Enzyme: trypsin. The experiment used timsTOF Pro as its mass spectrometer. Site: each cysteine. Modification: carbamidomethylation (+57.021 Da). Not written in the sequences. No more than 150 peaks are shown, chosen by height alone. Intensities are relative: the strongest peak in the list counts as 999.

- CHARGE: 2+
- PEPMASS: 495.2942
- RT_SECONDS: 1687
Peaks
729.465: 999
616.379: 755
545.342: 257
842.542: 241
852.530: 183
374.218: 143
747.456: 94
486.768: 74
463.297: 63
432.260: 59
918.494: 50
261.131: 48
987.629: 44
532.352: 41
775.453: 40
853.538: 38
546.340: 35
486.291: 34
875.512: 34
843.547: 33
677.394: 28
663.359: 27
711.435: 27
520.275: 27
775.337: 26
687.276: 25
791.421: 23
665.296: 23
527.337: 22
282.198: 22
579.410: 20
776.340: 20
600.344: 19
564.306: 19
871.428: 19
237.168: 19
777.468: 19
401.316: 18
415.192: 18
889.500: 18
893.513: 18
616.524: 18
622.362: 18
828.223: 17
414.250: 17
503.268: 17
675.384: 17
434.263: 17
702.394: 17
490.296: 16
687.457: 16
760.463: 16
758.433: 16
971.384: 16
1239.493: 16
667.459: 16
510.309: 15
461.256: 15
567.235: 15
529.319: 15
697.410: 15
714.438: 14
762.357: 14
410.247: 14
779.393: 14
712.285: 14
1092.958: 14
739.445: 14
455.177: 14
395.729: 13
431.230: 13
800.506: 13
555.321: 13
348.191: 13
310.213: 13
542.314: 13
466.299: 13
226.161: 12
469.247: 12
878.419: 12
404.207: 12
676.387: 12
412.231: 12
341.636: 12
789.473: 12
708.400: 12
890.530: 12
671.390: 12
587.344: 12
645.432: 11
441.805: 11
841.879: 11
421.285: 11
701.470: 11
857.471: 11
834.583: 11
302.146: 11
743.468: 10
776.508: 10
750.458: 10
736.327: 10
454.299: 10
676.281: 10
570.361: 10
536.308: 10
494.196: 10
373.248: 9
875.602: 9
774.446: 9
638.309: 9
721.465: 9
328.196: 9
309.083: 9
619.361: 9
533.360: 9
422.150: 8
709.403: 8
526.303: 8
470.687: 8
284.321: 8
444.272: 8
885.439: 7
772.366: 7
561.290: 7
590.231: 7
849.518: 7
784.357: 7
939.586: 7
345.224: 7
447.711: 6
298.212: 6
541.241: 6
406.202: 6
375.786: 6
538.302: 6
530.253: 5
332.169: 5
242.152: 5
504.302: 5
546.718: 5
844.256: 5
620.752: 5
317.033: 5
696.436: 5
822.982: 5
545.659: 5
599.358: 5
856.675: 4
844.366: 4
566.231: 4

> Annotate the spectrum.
{"261.131": "b2", "298.212": "LIA internal", "310.213": "b3-CH4SO", "328.196": "y3-NH3", "345.224": "y3", "374.218": "b3", "414.250": "y4-H2O", "432.260": "y4", "463.297": "precursor-CH4SO++", "486.291": "precursor-H2O++", "527.337": "y5-H2O", "545.342": "y5", "546.340": "y5 iso1", "599.358": "y6-NH3", "616.379": "y6", "702.394": "b7", "729.465": "y7", "842.542": "y8", "843.547": "y8 iso1"}

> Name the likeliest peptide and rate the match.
{"M(ox)LIALSGIR": "confident, 99%"}

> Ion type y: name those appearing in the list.
y3, y4, y5, y6, y7 and y8.

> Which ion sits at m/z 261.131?
The ion b2 accounts for m/z 261.131: the first 2 residues (ML), charge 1+.

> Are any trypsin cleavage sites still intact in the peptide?
No site was missed.

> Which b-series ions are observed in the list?
b2, b3 and b7.